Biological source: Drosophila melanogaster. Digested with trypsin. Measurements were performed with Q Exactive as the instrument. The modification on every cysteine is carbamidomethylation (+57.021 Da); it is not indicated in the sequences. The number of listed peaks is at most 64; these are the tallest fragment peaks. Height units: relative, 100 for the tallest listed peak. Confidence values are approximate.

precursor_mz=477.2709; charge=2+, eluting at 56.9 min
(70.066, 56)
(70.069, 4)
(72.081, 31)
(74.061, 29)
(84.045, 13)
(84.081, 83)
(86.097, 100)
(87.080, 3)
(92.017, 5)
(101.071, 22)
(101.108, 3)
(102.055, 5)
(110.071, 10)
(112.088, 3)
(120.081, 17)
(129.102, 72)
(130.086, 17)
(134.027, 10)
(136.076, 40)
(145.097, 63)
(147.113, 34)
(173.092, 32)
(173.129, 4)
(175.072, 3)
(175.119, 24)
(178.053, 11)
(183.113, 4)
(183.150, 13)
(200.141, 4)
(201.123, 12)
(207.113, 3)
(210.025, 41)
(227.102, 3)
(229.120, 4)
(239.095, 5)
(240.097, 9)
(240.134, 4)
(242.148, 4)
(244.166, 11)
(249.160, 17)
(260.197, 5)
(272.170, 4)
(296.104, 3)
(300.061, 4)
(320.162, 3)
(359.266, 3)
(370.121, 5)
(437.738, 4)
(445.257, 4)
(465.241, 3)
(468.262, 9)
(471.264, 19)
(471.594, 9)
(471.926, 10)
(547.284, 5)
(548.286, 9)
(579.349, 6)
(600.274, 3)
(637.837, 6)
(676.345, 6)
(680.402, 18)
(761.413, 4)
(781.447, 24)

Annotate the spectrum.
immonium V 72.081
a1+ 74.061
immonium K-NH3 84.081
immonium L/I 86.097
immonium K 101.108
y1-H2O+ 129.102
y1-NH3+ 130.086
immonium Y 136.076
a2+ 145.097
y1+ 147.113
b2+ 173.092
y2+ 260.197
int GYV 320.162
y3+ 359.266
prec-H2O++ 468.262
y5+ 579.349
y6+ 680.402
y7+ 781.447

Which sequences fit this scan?
1) TATTGYVLK (99%)

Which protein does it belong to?
Myb-binding protein 1A (Mybbp1A, Q9W5E4), residues 110 to 118 (other genes whose proteins hold it: 1).